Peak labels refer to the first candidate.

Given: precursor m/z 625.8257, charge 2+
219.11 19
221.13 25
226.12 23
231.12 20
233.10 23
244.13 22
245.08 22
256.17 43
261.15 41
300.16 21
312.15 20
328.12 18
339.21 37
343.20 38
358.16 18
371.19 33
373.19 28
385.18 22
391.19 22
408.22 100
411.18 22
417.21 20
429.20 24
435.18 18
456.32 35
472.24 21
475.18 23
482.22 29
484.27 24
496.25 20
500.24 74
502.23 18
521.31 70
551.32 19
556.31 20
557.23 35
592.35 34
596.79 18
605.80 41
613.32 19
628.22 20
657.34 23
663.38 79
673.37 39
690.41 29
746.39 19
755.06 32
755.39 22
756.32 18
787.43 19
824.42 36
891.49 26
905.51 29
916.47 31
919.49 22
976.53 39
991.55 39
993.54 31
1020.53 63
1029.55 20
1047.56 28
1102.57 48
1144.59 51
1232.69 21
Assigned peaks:
y2	261.15
y3	408.22
y4	521.31
y5	592.35
y6	663.38
y8	891.49
y9	1020.53
b2	231.12
b4	475.18
y2-NH3	244.13
y3-NH3	391.19
internal-IAA	256.17
internal-EDI	358.16
internal-DIAA	371.19
internal-EDIA	429.20
Suggested sequence: VMEDIAAIFNK
Match confidence: firm
Next best: -
Modified residues: none
Elemental formula: C56H91N13O17S
Precursor error: -0.6 ppm
Explained intensity: 32%
Bond coverage: 8 of 10
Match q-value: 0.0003
Stretches of unproven order: V1-M2, N10-K11

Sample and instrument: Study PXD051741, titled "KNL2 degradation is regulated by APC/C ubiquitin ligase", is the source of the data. The sample was prepared from Arabidopsis thaliana. Conditions of this sample: extract: IgG bead affinity purification, in-gel tryptic digest. Digestion protease: trypsin. Data acquired on maXis.